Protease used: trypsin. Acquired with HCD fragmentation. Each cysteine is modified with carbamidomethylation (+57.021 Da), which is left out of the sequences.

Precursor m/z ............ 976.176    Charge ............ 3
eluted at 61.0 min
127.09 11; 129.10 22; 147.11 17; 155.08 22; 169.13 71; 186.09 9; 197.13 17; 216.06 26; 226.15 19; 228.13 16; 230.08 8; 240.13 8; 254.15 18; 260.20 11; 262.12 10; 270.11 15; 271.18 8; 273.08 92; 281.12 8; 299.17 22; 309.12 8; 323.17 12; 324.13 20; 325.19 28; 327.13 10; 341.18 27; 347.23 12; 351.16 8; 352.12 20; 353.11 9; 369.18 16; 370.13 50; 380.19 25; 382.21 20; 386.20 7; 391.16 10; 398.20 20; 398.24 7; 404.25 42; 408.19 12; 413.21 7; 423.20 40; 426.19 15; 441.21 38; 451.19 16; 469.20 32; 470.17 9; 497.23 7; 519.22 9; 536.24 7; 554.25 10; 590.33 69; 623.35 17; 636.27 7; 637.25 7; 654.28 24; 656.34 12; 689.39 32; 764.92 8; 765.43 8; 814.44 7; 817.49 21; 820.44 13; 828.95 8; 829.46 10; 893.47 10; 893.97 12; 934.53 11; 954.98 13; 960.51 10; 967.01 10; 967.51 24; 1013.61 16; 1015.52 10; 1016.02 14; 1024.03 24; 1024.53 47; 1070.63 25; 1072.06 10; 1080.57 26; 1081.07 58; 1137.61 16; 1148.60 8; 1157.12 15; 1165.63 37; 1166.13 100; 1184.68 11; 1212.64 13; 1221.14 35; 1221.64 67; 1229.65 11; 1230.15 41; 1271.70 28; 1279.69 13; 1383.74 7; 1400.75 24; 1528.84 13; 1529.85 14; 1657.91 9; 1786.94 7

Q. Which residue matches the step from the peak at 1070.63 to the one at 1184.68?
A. The gap is 114.05, which matches asparagine (N), residue mass 114.04.

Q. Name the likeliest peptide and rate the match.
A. [+43.0058]-GDGPVQGIINFEQKESNGPVKVWGSIK
ID confidence: almost certain
Runners-up: -

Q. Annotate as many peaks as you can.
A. internal-GP-CO 127.09; y1-H2O 129.10; y1 147.11; internal-GP 155.08; internal-PV-CO 169.13; internal-QG 186.09; internal-PV 197.13; b2 216.06; internal-VQ 228.13; internal-GPV 254.15; y2 260.20; internal-NF 262.12; internal-DGP 270.11; b3 273.08; internal-QGI 299.17; internal-PVQ 325.19; y3 347.23; b4-H2O 352.12; internal-DGPV 369.18; b4 370.13; internal-GPVQ 382.21; internal-EQK 386.20; internal-NFE 391.16; internal-VQGI 398.24; y4 404.25; a5 441.21; b5-H2O 451.19; b5 469.20; internal-NFEQ 519.22; y5 590.33; b7-H2O 636.27; b7-NH3 637.25; b7 654.28; y6 689.39; y14++ 764.92; y14++ isotope 765.43; y7 817.49; y15-NH3++ 820.44; y15++ 828.95; y15++ isotope 829.46; y16++ 893.47; y16++ isotope 893.97; y17++ 967.01; y9 1013.61; y18-NH3++ 1015.52; y18-NH3++ isotope 1016.02; y18++ 1024.03; y18++ isotope 1024.53; y10 1070.63; y19-NH3++ 1072.06; y19++ 1080.57; y19++ isotope 1081.07; y21-NH3++ 1157.12; y21++ 1165.63; y21++ isotope 1166.13; y11 1184.68; y22-NH3++ 1221.14; y22-NH3++ isotope 1221.64; y22++ 1229.65; y12 1271.70; y13 1400.75; y14 1528.84; y14 isotope 1529.85

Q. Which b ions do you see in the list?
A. b2, b3, b4, b5 and b7.

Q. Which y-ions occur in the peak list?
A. y1, y2, y3, y4, y5, y6, y7, y9, y10, y11, y12, y13, y14, y15, y16, y17, y18, y19, y21 and y22.

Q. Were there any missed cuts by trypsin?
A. Yes, 2: after K14 and K21.

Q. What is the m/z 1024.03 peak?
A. m/z 1024.03 = y18++; the last 18 residues (NFEQKESNGPVKVWGSIK), charge 2+.